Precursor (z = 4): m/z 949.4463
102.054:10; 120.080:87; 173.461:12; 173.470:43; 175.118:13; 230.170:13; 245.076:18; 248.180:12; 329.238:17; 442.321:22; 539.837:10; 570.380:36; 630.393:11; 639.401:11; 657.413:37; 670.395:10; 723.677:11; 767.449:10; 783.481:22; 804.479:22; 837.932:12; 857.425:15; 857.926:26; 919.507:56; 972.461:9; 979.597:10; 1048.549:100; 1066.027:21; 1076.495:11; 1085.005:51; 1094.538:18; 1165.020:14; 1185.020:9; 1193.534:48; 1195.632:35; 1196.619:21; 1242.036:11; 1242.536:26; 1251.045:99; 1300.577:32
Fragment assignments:
175.118,y1 +R
630.393,y5
767.449,y6 +H
857.425,y14²⁺
1085.005,y18²⁺
723.677,y18³⁺
1165.020,y19²⁺ +C(cam)
1193.534,y20²⁺ +G
1251.045,y21²⁺ +N(deam)
1300.577,y22²⁺ +V
329.238,b1 +(tmt)-V
442.321,b2 +I
570.380,b3 +Q
657.413,b4 +S
804.479,b5 +F
919.507,b6 +D
1048.549,b7 +E
1076.495,y18-NH3²⁺
1185.020,y20-NH3²⁺
1242.036,y21-H2O²⁺
1242.536,y21-NH3²⁺
639.401,b4-H2O
245.076,int(DE)
102.054,immonium E
120.080,immonium F
230.170,whole tag
857.926,y14²⁺ M+1
Top hit: (tmt)-VIQSFDEFVN(deam)GC(cam)PENDREANSTQC(cam)HQLLTR (98%)
Mods: a TMT 6/10/11-plex tag on the N-terminus, deamidation on N10, carbamidomethylation on C12 and carbamidomethylation on C24; Molecular formula: C156[13C]4H249N46[15N]O56S2; Monoisotopic mass: 3793.7627 Da; Matched intensity: 78%; Order not fixed by the main ion series: P13-D16, R17-C24, Q26-T29

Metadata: Sample from Thermochaetoides thermophila. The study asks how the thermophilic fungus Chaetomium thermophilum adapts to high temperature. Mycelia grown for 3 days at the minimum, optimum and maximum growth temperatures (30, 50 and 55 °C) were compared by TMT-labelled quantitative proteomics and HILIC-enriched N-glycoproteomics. Conditions of this sample: strain: CGMCC 3.17990; material: mycelium; medium: CCM medium; time: 3 days growth; temperature: 30, 50 and 55 °C mixed in one TMT set; fraction: 8. The peptides come from proteins digested with trypsin. Mass spectrometer Q Exactive Plus, fragmentation HCD.